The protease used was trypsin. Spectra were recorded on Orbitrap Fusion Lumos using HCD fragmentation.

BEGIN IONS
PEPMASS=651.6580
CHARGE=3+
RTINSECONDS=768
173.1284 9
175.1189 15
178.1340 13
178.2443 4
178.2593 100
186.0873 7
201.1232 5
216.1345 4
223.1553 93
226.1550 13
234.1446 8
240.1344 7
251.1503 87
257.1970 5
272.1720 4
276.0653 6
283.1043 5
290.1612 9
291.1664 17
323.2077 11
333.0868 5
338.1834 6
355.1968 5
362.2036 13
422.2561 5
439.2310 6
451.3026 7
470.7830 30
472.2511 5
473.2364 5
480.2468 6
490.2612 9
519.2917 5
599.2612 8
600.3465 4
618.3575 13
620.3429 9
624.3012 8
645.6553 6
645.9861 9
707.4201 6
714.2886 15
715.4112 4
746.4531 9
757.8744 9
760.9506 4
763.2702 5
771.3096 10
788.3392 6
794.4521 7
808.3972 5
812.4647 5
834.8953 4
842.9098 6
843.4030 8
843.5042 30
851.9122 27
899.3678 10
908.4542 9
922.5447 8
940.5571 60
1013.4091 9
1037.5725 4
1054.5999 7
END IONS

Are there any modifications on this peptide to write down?
Yes. Reportable: carbamidomethylation on C5.

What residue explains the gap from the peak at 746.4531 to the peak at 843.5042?
That is a gap of 97.0511, so it matches proline (P) (residue mass 97.0528).

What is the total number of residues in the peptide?
The peptide has 18 residues.

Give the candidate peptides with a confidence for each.
HLSTC(cam)DGQNPPKKQAGSK
Conf.: 0.99

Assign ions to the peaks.
y2 234.1446, y3 291.1664, y4 362.2036, y5 490.2612, y6 618.3575, y7 746.4531, y8 843.5042, y8 2+ 422.2561, y9 940.5571, y9 2+ 470.7830, y10 1054.5999, y12 2+ 620.3429, y14 2+ 757.8744, y15 2+ 808.3972, y16 2+ 851.9122, y17 2+ 908.4542, b2 251.1503, b3 338.1834, b4 439.2310, b5 599.2612, b6 714.2886, b7 771.3096, b8 899.3678, b9 1013.4091, y2-H2O 216.1345, y5-H2O 472.2511, y5-NH3 473.2364, y6-H2O 600.3465, y9-H2O 922.5447, y10-NH3 1037.5725, y10-NH3 2+ 519.2917, y16-H2O 2+ 842.9098, y16-NH3 2+ 843.4030, a2 223.1553, p-H2O 3+ 645.6553, p-NH3 3+ 645.9861, internal-LS-CO 173.1284, internal-GQ 186.0873, internal-LS 201.1232, internal-PK 226.1550, internal-KK 257.1970, internal-C(cam)D 276.0653, internal-PPK 323.2077, internal-C(cam)DG 333.0868, internal-PPKK 451.3026

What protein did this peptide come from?
NF-kappa-B-repressing factor (NKRF, O15226), residues 33 to 50.

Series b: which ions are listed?
b2, b3, b4, b5, b6, b7, b8 and b9.

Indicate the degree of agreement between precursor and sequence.
Calculation gives m/z 651.6584, hence an error of -0.6 ppm.